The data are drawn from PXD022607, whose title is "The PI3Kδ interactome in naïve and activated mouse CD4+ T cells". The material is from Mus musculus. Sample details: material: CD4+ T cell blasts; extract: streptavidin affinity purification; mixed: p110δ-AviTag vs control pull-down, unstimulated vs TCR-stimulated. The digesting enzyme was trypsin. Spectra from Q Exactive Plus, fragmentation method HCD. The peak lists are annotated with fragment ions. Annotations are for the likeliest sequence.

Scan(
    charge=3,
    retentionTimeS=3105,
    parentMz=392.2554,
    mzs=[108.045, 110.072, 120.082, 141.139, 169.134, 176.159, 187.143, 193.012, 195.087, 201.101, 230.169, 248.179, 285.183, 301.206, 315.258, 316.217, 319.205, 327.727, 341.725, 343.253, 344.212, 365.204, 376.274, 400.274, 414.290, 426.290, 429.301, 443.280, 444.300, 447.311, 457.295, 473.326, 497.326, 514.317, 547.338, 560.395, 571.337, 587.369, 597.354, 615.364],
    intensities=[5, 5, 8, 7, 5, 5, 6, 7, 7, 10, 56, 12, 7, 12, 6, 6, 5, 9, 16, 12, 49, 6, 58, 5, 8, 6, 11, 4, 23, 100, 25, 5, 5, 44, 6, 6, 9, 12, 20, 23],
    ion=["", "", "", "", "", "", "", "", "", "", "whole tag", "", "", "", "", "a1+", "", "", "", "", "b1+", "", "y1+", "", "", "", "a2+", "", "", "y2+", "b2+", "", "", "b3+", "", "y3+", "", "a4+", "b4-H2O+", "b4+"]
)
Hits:
  (tmt)-NLGTIAK(tmt) (0.99)
Monoisotopic mass: 1173.7487 Da
Precursor error: -3.7 ppm
Share of listed intensity explained: 65%
Bonds covered: 6 of 6
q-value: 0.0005
Measured neutral mass: 1173.744 Da
Order not shown by the fragments: none